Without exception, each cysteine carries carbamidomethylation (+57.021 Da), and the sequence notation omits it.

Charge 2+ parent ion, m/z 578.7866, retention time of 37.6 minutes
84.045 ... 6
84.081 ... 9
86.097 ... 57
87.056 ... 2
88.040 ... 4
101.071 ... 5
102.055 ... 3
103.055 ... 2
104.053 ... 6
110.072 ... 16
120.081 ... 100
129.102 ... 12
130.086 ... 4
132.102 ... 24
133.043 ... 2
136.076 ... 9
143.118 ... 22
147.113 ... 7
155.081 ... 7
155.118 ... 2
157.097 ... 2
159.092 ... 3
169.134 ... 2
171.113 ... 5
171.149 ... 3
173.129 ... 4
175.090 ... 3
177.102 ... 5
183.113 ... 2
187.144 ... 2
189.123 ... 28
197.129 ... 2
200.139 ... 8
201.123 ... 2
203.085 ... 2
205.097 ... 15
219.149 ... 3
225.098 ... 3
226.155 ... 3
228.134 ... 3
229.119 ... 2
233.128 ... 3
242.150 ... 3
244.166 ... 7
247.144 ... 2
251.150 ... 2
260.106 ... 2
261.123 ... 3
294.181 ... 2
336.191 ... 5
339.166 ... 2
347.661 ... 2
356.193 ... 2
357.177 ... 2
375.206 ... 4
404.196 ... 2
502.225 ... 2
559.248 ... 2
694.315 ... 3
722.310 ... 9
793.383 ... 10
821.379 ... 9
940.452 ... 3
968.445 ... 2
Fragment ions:
  132.10 y1 +L
  189.12 y2 +G
  336.19 y3 +F
  502.23 b4
  559.25 b5 +G
  722.31 b6 +Y
  821.38 b7 +V
  968.45 b8 +F
  171.11 y2-H2O
  88.04 a1
  694.32 a6
  793.38 a7
  940.45 a8
  177.10 int. FG-CO
  205.10 int. FG
  219.15 int. VF-CO
  247.14 int. VF
  84.05 immonium E-H2O
  86.10 immonium L/I
  102.06 immonium E
  120.08 immonium F
  136.08 immonium Y
Sequence: DRTEGYVFGL (prob. 99%)
Formula: C52H77N13O17
Monoisotopic mass: 1155.5560 Da
Mass error: +2.3 ppm
Matched intensity: 63%
Cleavages seen: 6 of 9
Neutral mass: 1155.559 Da
Termini: one end was not made by the enzyme
Order not fixed by the main ion series: D1-E4

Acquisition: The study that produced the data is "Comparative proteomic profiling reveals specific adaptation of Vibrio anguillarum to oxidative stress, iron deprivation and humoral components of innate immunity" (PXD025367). Experimental condition: organism: Vibrio anguillarum. Proteolysis: trypsin. Spectra were recorded on Q Exactive using HCD fragmentation.